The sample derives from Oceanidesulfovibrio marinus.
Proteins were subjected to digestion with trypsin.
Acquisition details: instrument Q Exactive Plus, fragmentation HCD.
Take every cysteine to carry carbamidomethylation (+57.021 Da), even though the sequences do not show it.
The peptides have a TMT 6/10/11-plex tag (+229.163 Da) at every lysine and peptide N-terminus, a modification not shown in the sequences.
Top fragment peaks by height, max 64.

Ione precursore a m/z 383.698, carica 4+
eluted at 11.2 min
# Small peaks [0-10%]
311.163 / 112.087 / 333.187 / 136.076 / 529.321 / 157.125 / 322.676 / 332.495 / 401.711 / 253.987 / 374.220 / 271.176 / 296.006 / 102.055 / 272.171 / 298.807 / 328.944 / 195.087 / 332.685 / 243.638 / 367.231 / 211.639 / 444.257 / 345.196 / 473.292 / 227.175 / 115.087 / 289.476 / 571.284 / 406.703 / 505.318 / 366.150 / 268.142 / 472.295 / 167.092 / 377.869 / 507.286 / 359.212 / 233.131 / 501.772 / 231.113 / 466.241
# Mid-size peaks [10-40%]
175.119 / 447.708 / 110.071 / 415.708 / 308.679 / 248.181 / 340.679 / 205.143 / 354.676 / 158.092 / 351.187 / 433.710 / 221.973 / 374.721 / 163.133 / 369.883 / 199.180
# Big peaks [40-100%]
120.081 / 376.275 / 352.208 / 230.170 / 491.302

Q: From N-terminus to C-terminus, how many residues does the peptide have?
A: 9 residues long.

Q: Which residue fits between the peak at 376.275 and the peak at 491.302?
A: Subtraction gives 115.027, which matches the residue mass of aspartate (D) (115.027).

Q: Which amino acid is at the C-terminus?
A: K, that is, lysine.

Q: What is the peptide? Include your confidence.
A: M(ox)HGHGEFDK
Est. probability: 95%
Also possible: none

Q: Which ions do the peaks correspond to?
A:
y1: 376.275
y2: 491.302
b3: 571.284
b4++: 354.676
b6++: 447.708
b6+++: 298.807
y2-H2O: 473.292
b3-CH4SO: 507.286
Imm-E: 102.055
Imm-H: 110.071
Imm-F: 120.081
whole tag: 230.170

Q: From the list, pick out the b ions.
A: b3, b4 and b6.

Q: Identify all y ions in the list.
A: y1 and y2.

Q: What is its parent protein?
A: Thiamine pyrophosphate-dependent dehydrogenase E1 component subunit alpha (E8L03_18790, A0ABX6NJI5), residues 242 to 250 (shared; other genes: 1).

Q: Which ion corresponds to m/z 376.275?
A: The signal at m/z 376.275 is annotated y1: the last residue (K), charge 1+.